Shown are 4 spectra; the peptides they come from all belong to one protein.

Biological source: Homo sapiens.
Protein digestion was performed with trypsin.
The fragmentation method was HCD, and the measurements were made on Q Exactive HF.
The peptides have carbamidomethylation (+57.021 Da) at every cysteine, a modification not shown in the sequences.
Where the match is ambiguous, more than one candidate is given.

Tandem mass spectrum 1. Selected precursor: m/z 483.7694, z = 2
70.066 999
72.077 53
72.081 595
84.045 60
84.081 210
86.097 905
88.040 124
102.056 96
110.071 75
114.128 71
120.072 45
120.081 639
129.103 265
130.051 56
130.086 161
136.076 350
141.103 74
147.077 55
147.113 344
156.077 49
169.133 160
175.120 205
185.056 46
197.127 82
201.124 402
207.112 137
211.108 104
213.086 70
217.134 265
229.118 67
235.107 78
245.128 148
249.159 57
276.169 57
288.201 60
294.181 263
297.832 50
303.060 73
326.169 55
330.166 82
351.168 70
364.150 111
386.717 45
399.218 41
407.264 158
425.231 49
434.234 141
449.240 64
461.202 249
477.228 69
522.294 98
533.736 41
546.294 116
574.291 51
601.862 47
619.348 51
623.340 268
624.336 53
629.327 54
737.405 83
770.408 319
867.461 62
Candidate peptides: {"VPFTDIFK": "near certain"}
What each peak is:
| m/z | ion |
|---|---|
| 70.066 | imm(P) |
| 72.081 | imm(V) |
| 84.081 | imm(K-NH3) |
| 86.097 | imm(L/I) |
| 88.040 | imm(D) |
| 120.081 | imm(F) |
| 129.103 | y1-H2O |
| 130.086 | y1-NH3 |
| 147.113 | y1 |
| 169.133 | a2 |
| 197.127 | b2 |
| 201.124 | internal DI-CO |
| 217.134 | internal PF-CO |
| 229.118 | internal DI |
| 245.128 | internal PF |
| 276.169 | y2-H2O |
| 294.181 | y2 |
| 330.166 | internal TDI |
| 364.150 | internal FTD |
| 407.264 | y3 |
| 425.231 | y7-H2O^2 |
| 434.234 | y7^2 |
| 461.202 | internal PFTD |
| 522.294 | y4 |
| 574.291 | internal PFTDI |
| 623.340 | y5 |
| 770.408 | y6 |
| 867.461 | y7 |

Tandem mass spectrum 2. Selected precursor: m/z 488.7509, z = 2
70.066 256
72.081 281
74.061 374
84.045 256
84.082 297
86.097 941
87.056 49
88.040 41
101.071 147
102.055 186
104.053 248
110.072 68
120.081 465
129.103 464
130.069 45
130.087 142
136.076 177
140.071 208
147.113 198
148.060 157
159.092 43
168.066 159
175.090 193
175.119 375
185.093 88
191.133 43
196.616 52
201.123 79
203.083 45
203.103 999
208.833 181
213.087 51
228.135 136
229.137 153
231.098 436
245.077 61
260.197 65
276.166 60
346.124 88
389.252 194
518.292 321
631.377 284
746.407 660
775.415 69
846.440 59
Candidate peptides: {"TEDLETIR": "near certain"}
What each peak is:
| m/z | ion |
|---|---|
| 74.061 | a1 |
| 84.045 | imm(E-H2O) |
| 86.097 | imm(L/I) |
| 88.040 | imm(D) |
| 102.055 | imm(E) |
| 175.119 | y1 |
| 203.103 | a2 |
| 213.087 | b2-H2O |
| 231.098 | b2 |
| 245.077 | internal ED |
| 346.124 | b3 |
| 389.252 | y3 |
| 518.292 | y4 |
| 631.377 | y5 |
| 746.407 | y6 |

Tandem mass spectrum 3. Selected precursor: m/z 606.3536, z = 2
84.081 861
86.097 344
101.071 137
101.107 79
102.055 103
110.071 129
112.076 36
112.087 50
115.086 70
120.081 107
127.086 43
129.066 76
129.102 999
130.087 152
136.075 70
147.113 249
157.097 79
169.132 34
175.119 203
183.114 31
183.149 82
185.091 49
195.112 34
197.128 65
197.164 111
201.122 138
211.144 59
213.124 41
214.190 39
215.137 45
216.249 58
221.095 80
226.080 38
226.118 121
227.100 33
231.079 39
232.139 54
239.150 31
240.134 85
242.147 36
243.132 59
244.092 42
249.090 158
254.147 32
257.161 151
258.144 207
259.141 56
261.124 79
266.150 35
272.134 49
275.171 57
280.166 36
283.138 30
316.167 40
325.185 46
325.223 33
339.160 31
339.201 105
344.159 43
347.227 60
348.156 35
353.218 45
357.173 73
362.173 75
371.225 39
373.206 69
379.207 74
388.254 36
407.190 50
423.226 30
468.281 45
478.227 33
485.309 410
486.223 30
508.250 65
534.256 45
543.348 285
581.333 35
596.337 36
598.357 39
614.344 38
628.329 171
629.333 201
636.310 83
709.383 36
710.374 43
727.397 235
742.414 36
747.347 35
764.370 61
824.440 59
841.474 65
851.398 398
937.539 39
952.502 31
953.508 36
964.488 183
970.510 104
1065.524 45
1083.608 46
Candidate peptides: {"KIENLEPLQK": "near certain"}
What each peak is:
| m/z | ion |
|---|---|
| 84.081 | imm(K-NH3) |
| 86.097 | imm(L/I) |
| 101.071 | imm(Q) |
| 101.107 | a1 |
| 102.055 | imm(E) |
| 129.102 | y1-H2O |
| 130.087 | y1-NH3 |
| 147.113 | y1 |
| 214.190 | a2 |
| 257.161 | y2-H2O |
| 258.144 | y2-NH3 |
| 275.171 | y2 |
| 339.201 | internal PLQ |
| 353.218 | b3-H2O |
| 357.173 | internal IEN |
| 371.225 | b3 |
| 388.254 | y3 |
| 468.281 | y4-NH3 |
| 485.309 | y4 |
| 581.333 | b5-NH3 |
| 596.337 | y5-H2O |
| 598.357 | b5 |
| 614.344 | y5 |
| 709.383 | b6-H2O |
| 710.374 | b6-NH3 |
| 727.397 | b6 |
| 824.440 | b7 |
| 841.474 | y7 |
| 937.539 | b8 |
| 952.502 | y8-H2O |
| 953.508 | y8-NH3 |
| 970.510 | y8 |
| 1083.608 | y9 |
Looks chimeric with: M(ox)TISQQEFGR (2+), giving y1 175.119, y2 232.139, b2 249.090, b3 362.173, y3 379.207, y4 508.250, y5 636.310, y6 764.370, y7 851.398, y8 964.488, y9 1065.524

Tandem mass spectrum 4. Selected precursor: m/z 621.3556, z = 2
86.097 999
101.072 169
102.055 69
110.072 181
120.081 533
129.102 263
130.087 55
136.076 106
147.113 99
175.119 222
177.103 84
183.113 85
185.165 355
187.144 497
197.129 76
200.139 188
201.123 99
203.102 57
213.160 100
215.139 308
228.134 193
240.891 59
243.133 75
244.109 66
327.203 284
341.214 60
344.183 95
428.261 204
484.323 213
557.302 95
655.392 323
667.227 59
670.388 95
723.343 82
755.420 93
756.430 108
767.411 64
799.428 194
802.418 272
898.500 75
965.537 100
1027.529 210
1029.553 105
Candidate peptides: {"VLNLM(ox)GNPVIR": "near certain"}
What each peak is:
| m/z | ion |
|---|---|
| 86.097 | imm(L/I) |
| 175.119 | y1 |
| 185.165 | a2 |
| 213.160 | b2 |
| 327.203 | b3 |
| 484.323 | y4 |
| 655.392 | y6 |
| 802.418 | y7 |
| 1029.553 | y9 |
Looks chimeric with: TLEVEIEPGVR (2+), giving b2 215.139, b3 344.183, y4 428.261, y5 557.302, y6 670.388, y7 799.428, y8 898.500

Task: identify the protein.
Dynein axonemal assembly factor 1 (DNAAF1, Q8NEP3).

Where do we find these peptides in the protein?
KIENLEPLQK (165-174), VLNLMGNPVIR (249-259), TEDLETIR (531-538), VPFTDIFK (619-626).

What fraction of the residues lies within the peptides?
37 of its 725 residues (5%).